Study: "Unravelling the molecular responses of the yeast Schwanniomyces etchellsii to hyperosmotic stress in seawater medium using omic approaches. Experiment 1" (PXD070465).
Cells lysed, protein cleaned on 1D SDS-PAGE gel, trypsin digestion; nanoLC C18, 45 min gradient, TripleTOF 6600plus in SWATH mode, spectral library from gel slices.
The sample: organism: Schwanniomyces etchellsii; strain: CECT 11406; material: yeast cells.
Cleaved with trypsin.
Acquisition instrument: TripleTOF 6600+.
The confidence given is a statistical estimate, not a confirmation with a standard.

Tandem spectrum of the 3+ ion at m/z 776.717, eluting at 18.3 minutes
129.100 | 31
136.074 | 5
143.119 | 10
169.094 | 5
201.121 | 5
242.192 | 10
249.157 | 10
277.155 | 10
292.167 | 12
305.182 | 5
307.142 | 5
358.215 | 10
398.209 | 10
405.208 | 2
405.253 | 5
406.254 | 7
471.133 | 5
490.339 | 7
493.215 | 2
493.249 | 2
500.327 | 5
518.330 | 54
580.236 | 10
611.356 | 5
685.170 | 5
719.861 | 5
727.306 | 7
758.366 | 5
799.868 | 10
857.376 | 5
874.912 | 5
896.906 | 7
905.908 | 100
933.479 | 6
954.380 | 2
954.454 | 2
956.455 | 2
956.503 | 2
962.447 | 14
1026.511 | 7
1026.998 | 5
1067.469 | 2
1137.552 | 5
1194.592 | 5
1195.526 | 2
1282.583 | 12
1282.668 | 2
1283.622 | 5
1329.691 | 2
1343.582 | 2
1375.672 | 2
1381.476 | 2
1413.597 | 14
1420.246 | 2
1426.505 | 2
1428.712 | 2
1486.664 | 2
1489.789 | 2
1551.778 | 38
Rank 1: IYKIPDGKPENQFAFSGEC[Carbamidomethyl]K [confident]
Modified residues: carbamidomethylation on C19; Molecular formula: C105H158N26O32S; Bond coverage: 10 of 19; Precursor neutral mass: 2327.129 Da; Order not shown by the fragments: I1-Y2, G7-K8, P9-A14, G17-E18, C19-K20
Assigned peaks: 307.142 y_2, 493.215 y_4, 580.236 y_5, 727.306 y_6, 1413.597 y_12, 799.868 y_14 2+, 857.376 y_15 2+, 905.908 y_16 2+, 962.447 y_17 2+, 1026.511 y_18 2+, 277.155 b_2, 405.253 b_3, 518.330 b_4, 129.100 y_1-H2O, 896.906 y_16-H2O 2+, 500.327 b_4-H2O, 249.157 a_2, 490.339 a_4, 292.167 int YK, 136.074 imm(Y)